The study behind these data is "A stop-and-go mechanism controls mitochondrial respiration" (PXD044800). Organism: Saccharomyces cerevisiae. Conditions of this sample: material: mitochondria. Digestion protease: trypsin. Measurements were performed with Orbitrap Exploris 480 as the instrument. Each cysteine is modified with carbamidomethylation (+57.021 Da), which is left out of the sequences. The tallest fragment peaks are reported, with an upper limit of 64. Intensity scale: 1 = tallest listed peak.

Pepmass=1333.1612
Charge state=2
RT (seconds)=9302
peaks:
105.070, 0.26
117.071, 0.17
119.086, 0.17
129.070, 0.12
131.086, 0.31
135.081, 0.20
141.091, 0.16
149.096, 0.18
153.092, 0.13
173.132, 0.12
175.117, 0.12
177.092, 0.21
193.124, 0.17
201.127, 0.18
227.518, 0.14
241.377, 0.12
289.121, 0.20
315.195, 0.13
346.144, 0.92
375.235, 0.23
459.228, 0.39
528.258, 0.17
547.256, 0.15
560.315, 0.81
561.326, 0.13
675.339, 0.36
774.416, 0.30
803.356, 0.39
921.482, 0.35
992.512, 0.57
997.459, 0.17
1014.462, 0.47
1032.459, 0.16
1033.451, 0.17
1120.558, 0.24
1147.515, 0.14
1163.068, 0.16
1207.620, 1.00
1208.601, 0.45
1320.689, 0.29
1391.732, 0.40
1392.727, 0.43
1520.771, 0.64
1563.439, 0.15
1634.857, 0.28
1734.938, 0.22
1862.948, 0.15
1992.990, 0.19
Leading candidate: (+27.99)-M(+15.99)LGLSQEQTIEALSQAFVDGQSLR
P(correct): 90%
Calculated monoisotopic mass: 2664.3065 Da | Error: +0.5 ppm | Share of listed intensity explained: 63% | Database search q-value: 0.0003 | Measured neutral mass: 2664.308 Da
Matched peaks: 175.117 -> y1; 289.121 -> b2; 346.144 -> b3; 375.235 -> y3; 459.228 -> b4; 528.258 -> b5-18; 560.315 -> y5; 675.339 -> y6; 774.416 -> y7; 803.356 -> b7; 921.482 -> y8; 992.512 -> y9; 1014.462 -> b9-18; 1032.459 -> b9; 1120.558 -> y10; 1207.620 -> y11; 1320.689 -> y12; 1391.732 -> y13; 1392.727 -> y13 13C; 1520.771 -> y14; 1862.948 -> y17